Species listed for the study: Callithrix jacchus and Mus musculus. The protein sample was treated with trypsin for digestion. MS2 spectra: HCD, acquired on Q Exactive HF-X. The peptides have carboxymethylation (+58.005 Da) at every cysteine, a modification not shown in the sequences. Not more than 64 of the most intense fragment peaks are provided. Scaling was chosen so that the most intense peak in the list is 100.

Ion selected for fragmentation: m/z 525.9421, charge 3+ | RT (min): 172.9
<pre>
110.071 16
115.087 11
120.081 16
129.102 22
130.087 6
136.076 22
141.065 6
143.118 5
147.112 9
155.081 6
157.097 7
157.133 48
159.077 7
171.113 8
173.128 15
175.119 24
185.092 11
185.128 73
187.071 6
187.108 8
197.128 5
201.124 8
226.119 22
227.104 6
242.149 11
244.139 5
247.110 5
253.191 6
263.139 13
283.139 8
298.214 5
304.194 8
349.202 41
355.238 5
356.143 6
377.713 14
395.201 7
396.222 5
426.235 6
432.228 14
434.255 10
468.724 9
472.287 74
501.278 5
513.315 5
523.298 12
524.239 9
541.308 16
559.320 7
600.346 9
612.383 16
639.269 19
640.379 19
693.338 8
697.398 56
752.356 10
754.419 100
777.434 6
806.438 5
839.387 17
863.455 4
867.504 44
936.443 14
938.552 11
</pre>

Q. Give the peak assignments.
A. y1 = 175.119, y3 = 395.201, y4 = 524.239, y5 = 639.269, y6 = 752.356, y7 = 839.387, y8 = 936.443, y8++ = 468.724, b2 = 244.139, b5 = 541.308, b6 = 640.379, b5-H2O = 523.298, b8-H2O = 806.438, a5 = 513.315, a6 = 612.383, immonium Y = 136.076

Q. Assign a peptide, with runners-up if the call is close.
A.
1) SRPVTVPSIDEYGR | 99%
Probably co-isolated: LALGPQPSLR/2 at m/z 526.32, with b2 = 185.128, b3 = 298.214, y4 = 472.287, y5 = 600.346, y6 = 697.398, y7 = 754.419, y8 = 867.504